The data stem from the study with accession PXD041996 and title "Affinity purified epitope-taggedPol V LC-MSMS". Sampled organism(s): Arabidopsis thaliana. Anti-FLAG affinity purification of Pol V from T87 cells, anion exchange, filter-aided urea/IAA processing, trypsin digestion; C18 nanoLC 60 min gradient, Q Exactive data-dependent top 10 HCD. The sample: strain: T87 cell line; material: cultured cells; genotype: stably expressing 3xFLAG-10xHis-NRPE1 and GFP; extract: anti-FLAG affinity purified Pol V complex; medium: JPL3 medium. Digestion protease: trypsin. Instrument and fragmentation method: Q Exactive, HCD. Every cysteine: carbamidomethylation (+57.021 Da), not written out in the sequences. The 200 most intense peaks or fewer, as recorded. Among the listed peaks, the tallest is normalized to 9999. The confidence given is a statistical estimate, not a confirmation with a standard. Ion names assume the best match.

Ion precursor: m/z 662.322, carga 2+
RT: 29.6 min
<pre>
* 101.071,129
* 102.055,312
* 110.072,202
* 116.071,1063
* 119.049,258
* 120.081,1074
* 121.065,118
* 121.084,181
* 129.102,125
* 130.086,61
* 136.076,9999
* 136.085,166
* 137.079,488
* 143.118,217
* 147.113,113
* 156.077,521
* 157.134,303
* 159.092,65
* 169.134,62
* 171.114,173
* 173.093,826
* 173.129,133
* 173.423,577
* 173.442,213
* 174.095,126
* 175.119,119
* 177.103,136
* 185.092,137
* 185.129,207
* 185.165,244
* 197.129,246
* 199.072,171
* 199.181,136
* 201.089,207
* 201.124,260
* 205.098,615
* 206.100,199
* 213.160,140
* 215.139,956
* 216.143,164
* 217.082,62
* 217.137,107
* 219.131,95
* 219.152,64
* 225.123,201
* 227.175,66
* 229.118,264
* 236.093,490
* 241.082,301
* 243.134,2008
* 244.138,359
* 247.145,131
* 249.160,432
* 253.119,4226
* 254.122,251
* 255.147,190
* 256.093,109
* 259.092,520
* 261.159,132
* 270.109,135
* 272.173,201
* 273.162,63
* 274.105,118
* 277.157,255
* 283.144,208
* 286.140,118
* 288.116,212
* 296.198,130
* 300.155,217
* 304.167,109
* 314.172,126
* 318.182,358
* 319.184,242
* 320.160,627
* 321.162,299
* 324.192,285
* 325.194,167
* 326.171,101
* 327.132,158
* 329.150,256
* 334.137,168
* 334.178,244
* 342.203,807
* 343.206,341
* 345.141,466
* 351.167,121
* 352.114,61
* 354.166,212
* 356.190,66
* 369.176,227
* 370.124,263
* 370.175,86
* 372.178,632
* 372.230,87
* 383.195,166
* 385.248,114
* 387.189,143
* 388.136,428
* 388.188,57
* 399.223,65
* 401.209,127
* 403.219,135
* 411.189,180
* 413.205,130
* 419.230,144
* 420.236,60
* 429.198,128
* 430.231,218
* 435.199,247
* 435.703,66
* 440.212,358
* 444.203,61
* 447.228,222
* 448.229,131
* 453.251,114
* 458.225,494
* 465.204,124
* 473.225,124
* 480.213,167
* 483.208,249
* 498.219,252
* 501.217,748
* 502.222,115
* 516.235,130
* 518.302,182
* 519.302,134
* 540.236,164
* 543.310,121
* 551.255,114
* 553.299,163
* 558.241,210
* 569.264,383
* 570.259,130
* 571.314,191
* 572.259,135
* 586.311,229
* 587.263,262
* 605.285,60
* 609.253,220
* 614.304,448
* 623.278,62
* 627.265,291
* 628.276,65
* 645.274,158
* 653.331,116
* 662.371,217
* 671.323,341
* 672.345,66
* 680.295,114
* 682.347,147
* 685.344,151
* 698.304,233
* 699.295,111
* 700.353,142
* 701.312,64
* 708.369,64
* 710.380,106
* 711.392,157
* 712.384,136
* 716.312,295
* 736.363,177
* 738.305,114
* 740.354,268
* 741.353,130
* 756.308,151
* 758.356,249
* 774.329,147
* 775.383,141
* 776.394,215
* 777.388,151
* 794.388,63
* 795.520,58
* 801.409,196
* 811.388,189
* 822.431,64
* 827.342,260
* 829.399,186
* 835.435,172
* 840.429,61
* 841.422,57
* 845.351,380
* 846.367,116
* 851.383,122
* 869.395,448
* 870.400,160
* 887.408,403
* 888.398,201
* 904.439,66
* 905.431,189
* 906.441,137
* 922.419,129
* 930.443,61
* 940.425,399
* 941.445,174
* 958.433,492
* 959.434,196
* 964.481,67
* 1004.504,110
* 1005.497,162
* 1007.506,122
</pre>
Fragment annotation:
253.119  y2 +YA
243.134  b2 +IE
372.178  b3 +E
501.217  b4 +E
614.304  b5 +L
671.323  b6 +G
758.356  b7 +S
887.408  b8 +E
958.433  b9 +A
419.230  y4-H2O
225.123  b2-H2O
354.166  b3-H2O
483.208  b4-H2O
740.354  b7-H2O
869.395  b8-H2O
940.425  b9-H2O
215.139  a2
473.225  a4
586.311  a5
930.443  a9
143.118  internal LG-CO
157.134  internal AI-CO
171.114  internal LG
173.093  internal EA-CO
185.129  internal AI
199.072  internal SE-H2O
201.089  internal EA
217.082  internal SE
241.082  internal EE-H2O
249.160  internal IY-CO
256.093  internal GSE-H2O
259.092  internal EE
274.105  internal GSE
277.157  internal IY
300.155  internal ELG
314.172  internal EAI
345.141  internal GSEA
370.124  internal EEE-H2O
387.189  internal ELGS
388.136  internal EEE
429.198  internal EELG
102.055  immonium E
136.076  immonium Y
137.079  immonium Y isotope
216.143  a2 isotope
244.138  b2 isotope
254.122  y2 isotope
388.188  internal ELGS isotope
420.236  y4-H2O isotope
502.222  b4 isotope
741.353  b7-H2O isotope
870.400  b8-H2O isotope
959.434  b9 isotope
Peptide matches:
  IEEELGSEAIYA [0.99]
Modified residues: none
Explained intensity: 52%
Cleavages seen: 9 of 11
Measured neutral mass: 1322.629 Da
Peptide ends: one end was not made by the enzyme
Order taken from the database: I1-E2, Y11-A12